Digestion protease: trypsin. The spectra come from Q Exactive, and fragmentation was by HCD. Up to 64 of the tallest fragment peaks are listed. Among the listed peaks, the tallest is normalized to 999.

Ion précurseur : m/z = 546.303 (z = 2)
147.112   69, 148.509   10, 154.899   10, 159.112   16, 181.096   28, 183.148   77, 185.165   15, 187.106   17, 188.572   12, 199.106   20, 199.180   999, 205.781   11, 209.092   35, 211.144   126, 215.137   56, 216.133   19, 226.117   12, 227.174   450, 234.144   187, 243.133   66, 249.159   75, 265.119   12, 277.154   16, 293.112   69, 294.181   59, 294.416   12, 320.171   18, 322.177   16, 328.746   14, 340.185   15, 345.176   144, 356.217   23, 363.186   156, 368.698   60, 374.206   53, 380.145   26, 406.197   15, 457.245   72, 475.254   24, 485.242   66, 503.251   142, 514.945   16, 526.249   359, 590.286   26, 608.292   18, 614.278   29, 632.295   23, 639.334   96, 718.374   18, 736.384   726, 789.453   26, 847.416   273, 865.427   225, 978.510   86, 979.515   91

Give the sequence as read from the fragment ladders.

The precursor at m/z 546.303 with charge 2+ has a neutral mass of 1090.591 Da.

The y ladder begins at 19.018 (water plus a proton) and is read from the C-terminus:
y1 147.112: +128.094 = K
y2 234.144: +87.032 = S
y3 363.186: +129.042 = E
y4 526.249: +163.063 = Y
y5 639.334: +113.085 = L/I
y6 736.384: +97.050 = P
y7 865.427: +129.043 = E
y8 978.510: +113.083 = L/I
The last y ion falls 113.09 short of MH+, which corresponds to L/I

We read the b series from the N-terminus, starting from a proton (1.007):
b2 227.174: +226.167 = maybe L/I + L/I
b3 356.217: +129.043 = E

LLEPLYESK matches; calculated mass 1090.591 Da. These steps cannot tell L from I.

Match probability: 99%
Peak identities:
a_2	199.18
y_6	736.38
b_2	227.17
y_4	526.25
y_7-H2O	847.42
y_7	865.43
y_2	234.14
y_3	363.19
y_3-H2O	345.18
internal EPLY	503.25
internal PL	211.14
y_5	639.33
y_8 iso1	979.52
y_8	978.51
internal PL-CO	183.15
internal LY-CO	249.16
y_1	147.11
internal YE	293.11
internal LE	243.13
y_6++	368.70
internal LE-CO	215.14
internal PLY	374.21
internal YES	380.15
b_3	356.22
y_2-H2O	216.13
y_5++	320.17
y_6-H2O	718.37
internal LY	277.15
internal LEP-H2O	322.18
internal LYE	406.20
internal LEP	340.19
internal YE-CO	265.12